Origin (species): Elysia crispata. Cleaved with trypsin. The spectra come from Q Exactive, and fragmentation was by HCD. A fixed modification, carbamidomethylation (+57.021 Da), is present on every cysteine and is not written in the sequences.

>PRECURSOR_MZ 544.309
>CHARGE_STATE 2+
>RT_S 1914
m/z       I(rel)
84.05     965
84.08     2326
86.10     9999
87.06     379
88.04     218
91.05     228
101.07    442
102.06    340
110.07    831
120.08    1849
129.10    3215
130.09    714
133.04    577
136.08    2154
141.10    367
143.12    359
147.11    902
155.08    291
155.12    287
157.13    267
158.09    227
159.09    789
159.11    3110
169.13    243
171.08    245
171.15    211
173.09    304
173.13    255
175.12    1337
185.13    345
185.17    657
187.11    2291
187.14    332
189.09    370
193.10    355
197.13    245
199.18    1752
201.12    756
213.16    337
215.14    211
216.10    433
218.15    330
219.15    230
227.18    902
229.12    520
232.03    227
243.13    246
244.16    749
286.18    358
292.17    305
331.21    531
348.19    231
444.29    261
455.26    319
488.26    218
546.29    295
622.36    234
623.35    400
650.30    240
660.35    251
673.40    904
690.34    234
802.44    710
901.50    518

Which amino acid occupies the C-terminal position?
The residue is arginine (R).

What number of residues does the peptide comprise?
A total of 10 residues.

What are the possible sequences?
{"SVVEQTLGVR": "99%"}

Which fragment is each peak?
immonium E-H2O (84.05); immonium L/I (86.10); immonium Q (101.07); immonium E (102.06); y1-NH3 (158.09); a2 (159.11); y1 (175.12); b2 (187.11); b3 (286.18); y3 (331.21); y4 (444.29); y6 (673.40); y7 (802.44); y8 (901.50)

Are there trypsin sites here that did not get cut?
Count: 0.

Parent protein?
IF rod domain-containing protein (RRG08_054464, A0AAE1CTR4), residues 3023 to 3032.

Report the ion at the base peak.
m/z 86.10: immonium L/I, the immonium ion of leucine or isoleucine.